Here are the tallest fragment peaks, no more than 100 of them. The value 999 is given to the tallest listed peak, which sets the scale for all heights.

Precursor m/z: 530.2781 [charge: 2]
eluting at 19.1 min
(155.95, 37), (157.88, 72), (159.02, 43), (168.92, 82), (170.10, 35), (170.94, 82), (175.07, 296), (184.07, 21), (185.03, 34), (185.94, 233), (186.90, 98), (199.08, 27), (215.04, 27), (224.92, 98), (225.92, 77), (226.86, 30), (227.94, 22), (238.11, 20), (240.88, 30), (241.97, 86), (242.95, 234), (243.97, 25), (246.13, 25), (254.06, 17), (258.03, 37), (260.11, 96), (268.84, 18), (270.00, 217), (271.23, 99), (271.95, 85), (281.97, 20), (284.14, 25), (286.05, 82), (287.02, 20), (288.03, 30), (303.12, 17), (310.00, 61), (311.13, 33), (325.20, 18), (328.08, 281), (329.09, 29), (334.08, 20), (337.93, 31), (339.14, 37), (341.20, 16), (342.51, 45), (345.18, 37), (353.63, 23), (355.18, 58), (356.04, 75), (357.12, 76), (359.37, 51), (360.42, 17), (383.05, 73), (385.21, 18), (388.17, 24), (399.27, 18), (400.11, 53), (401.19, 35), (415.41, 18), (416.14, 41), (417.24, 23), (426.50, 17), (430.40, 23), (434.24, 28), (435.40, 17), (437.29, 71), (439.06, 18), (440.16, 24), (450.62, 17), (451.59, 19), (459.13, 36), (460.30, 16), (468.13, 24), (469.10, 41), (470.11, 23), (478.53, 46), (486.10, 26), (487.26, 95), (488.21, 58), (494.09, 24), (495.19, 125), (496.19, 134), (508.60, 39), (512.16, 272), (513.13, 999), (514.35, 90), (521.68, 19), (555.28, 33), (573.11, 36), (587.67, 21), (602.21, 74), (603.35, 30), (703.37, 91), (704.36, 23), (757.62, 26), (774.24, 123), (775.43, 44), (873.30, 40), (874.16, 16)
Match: GEVATDSKPR
Match probability: 99%
Modifications: none
Monoisotopic mass: 1058.5356 Da
Error: +5.7 ppm
Share of listed intensity explained: 19%
Protein match: Probable protease SohB (sohB, P0AG14)
Stretches of unproven order: G1-V3, K8-P9
Fragment matches: 168.92 [b(2)-H2O], 175.07 [y(1)], 258.03 [a(3)], 286.05 [b(3)], 339.14 [b(4)-H2O], 357.12 [b(4)], 400.11 [y(3)], 440.16 [b(5)-H2O], 487.26 [y(4)], 555.28 [b(6)-H2O], 573.11 [b(6)], 602.21 [y(5)], 603.35 [y(5) isotope], 703.37 [y(6)], 704.36 [y(6) isotope], 774.24 [y(7)], 775.43 [y(7) isotope]

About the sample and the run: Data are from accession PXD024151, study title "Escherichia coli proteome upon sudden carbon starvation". Derived from Escherichia coli. Sample conditions: material: cells. Enzymatic digestion was performed using trypsin. Instrument and fragmentation method: LTQ Orbitrap Elite, CID. Low-resolution MS/MS; allow 0.5 m/z on fragment masses.